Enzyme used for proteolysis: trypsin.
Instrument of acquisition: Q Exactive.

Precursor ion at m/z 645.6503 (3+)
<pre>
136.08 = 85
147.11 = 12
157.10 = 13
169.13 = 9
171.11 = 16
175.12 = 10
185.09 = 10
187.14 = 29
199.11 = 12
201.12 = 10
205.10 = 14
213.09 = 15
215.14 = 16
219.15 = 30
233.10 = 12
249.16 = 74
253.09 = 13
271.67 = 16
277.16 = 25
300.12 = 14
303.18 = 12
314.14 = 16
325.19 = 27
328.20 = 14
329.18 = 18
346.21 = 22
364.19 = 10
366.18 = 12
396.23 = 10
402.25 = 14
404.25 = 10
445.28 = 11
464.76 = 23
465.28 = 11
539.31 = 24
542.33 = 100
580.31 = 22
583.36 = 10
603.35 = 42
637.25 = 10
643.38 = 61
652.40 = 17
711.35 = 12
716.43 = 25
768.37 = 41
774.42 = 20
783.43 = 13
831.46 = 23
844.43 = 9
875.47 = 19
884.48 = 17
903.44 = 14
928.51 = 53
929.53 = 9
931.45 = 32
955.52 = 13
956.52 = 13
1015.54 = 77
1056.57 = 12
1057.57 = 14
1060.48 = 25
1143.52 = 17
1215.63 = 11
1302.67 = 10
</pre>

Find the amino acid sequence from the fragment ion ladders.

The 3+ precursor ion, m/z 645.6503, has neutral mass 1933.929 Da.

Start at 19.018 (water plus a proton) and follow the y series from the C-terminus:
y1 147.11: +128.09 = K
y3 346.21: +199.10 = a mass that would fit A + Q
y4 445.28: +99.07 = V
y5 542.33: +97.05 = P
y6 643.38: +101.05 = T
y7 774.42: +131.04 = M
y8 875.47: +101.05 = T
MH+ exceeds the last y ion by 1059.47, corresponding to residues left unassigned

b ions: N-terminus first, starting mass one proton (1.007):
b2 215.14: +214.13 = a mass that would fit L/I + T
b4 465.28: +250.14 = a mass that would fit H + L/I
b5 580.31: +115.03 = D
b6 711.35: +131.04 = M
b7 768.37: +57.02 = G
b8 931.45: +163.08 = Y
b9 1060.48: +129.03 = E

From these steps alone: (214.13 Da)(250.14 Da)DMGYETMTPV(199.10 Da)K.

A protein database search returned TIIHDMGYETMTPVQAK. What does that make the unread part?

Gap 214.13 -> TI (214.132)
Gap 250.14 -> IH (250.143)
Gap 199.10 -> QA (199.096)
The peptide's calculated mass is 1933.928 Da.

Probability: 99%
Fragment annotation: 542.33 y5; 136.08 imm(Y); 643.38 y6; 768.37 b7; 931.45 b8; 187.14 a2; 325.19 int(PVQ); 1060.48 b9; 580.31 b5; 346.21 y3; 774.42 y7; 875.47 y8; 329.18 y3-NH3; 1143.52 b10-H2O; 171.11 int(TP-CO); 215.14 b2; 271.67 y5++; 328.20 y3-H2O; 205.10 int(TM-CO); 903.44 a8; 253.09 int(HD); 711.35 b6; 366.18 int(IHD); 199.11 int(TP); 233.10 int(TM); 147.11 y1; 445.28 y4; 465.28 b4; 396.23 int(PVQA); 201.12 y2-NH3
Probably co-isolated: YISPDIGAASGLK, 2+, precursor 646.35. Ions: 277.16 b2; 364.19 b3; 404.25 y4; 603.35 y7; 716.43 y8; 831.46 y9; 928.51 y10; 1015.54 y11